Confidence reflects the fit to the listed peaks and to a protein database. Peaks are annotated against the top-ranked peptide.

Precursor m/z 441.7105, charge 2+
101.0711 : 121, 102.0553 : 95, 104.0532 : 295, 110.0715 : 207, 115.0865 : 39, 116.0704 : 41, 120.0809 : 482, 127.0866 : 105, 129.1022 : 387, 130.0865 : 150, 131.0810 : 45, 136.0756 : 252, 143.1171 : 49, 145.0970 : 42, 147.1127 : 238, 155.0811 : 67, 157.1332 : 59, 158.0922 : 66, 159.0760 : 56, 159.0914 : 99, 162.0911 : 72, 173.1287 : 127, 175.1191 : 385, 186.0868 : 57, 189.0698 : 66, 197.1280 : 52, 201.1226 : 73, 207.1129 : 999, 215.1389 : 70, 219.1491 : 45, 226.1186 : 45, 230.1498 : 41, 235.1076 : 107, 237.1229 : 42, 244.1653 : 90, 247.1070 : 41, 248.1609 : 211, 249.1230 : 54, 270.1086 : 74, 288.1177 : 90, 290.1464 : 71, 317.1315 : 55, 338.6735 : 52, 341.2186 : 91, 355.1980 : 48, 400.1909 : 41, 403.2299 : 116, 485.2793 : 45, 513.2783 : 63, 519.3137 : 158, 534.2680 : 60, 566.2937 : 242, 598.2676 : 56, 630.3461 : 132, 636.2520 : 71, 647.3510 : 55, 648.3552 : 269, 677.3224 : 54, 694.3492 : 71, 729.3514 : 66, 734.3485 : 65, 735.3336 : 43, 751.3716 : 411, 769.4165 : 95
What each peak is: 175.1191 [y1], 290.1464 [y2], 403.2299 [y3], 566.2937 [y4], 694.3492 [y5], 751.3716 [y6], 189.0698 [b2], 317.1315 [b3], 158.0922 [y1-NH3], 677.3224 [y5-NH3], 338.6735 [y5-H2O 2+], 734.3485 [y6-NH3], 101.0711 [imm(Q)], 104.0532 [imm(M)], 136.0756 [imm(Y)]
ID: MGQYLDR
Posterior probability: 0.99
Modified residues: none
Theoretical neutral mass: 881.4065 Da
Share of listed intensity explained: 29%
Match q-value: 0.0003
Residues whose order the peaks leave open: none

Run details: Sampled organism(s): Dreissena rostriformis bugensis. Digestive gland lysed in urea/thiourea/CHAPS buffer, sonicated, reduced, alkylated and trypsin-digested in solution; nano-LC on PepMap C18 (50 cm) with 170 min gradient; Q Exactive HF-X data-dependent acquisition, top 15. Conditions of this sample: material: digestive gland. The digestion used trypsin. Instrument of acquisition: Q Exactive HF-X.